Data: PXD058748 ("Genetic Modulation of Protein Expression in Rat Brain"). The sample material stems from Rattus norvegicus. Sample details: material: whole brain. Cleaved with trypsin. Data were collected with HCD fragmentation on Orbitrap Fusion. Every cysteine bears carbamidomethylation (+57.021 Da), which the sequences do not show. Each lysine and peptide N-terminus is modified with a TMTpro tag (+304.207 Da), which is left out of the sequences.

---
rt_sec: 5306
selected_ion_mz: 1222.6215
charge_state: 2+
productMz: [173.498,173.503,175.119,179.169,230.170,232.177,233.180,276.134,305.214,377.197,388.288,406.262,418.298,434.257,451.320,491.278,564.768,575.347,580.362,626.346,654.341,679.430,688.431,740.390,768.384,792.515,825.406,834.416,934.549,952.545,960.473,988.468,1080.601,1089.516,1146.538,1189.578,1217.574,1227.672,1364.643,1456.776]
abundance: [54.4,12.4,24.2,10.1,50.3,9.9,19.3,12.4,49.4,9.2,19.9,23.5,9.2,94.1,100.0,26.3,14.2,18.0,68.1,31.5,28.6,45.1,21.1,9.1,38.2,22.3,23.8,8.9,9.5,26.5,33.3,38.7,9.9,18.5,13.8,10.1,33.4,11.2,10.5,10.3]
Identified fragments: y1 at 451.320; y2 at 580.362; y3 at 679.430; y4 at 792.515; y5 at 952.545; y6 at 1080.601; y7 at 1227.672; y10 at 1456.776; b1 at 434.257; b2 at 491.278; b3 at 654.341; b4 at 768.384; b5 at 825.406; b6 at 988.468; b7 at 1089.516; b8 at 1146.538; b9 at 1217.574; b10 at 1364.643; a1 at 406.262; a3 at 626.346; a4 at 740.390; a6 at 960.473; a9 at 1189.578; int(FQ) at 276.134; cleaved tag at 305.214
Best hit: EGYNGYTGAFQCLVEK (0.99)
PTMs: only the fixed ones
Molecular formula: C97[13C]14H168N22[15N]4O33S
Error: -2.2 ppm
Backbone bonds with an ion: 15 of 15
Neutral mass: 2443.228 Da
Order taken from the database: none